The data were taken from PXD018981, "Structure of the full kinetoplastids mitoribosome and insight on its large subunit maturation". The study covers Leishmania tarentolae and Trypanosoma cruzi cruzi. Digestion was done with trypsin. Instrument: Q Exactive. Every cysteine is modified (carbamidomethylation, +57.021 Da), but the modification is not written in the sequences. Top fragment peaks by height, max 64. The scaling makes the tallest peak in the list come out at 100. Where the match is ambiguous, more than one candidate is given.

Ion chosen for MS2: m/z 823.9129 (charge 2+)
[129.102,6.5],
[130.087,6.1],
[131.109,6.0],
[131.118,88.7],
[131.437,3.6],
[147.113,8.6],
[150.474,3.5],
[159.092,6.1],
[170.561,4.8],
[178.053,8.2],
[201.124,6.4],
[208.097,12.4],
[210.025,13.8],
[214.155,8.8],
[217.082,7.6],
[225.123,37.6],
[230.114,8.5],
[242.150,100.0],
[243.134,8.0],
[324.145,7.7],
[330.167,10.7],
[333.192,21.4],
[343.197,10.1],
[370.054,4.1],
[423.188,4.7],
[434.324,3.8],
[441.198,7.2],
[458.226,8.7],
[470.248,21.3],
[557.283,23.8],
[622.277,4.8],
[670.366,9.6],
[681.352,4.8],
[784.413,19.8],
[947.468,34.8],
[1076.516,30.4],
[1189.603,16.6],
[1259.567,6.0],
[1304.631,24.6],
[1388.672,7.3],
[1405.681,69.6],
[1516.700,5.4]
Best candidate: LQTDLEYNLSHWK - firm, 99%
Formula: C75H111N19O23 | Explained intensity: 75% | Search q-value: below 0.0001 | From protein: Large ribosomal subunit protein mL43 (LtaPh_3120200, A0A640KQ43) | Position in protein: 190-202 | Residues the ladder does not order: L1-Q2
Matched peaks: 147.113 y1 | 333.192 y2 | 470.248 y3 | 557.283 y4 | 670.366 y5 | 784.413 y6 | 947.468 y7 | 1076.516 y8 | 1189.603 y9 | 1304.631 y10 | 1405.681 y11 | 242.150 b2 | 343.197 b3 | 458.226 b4 | 129.102 y1-18 | 130.087 y1-17 | 1516.700 y12-17 | 225.123 b2-17 | 441.198 b4-17 | 214.155 a2 | 201.124 int. LS | 217.082 int. TD | 230.114 int. QT | 243.134 int. LE | 324.145 int. HW | 330.167 int. TDL | 159.092 imm(W)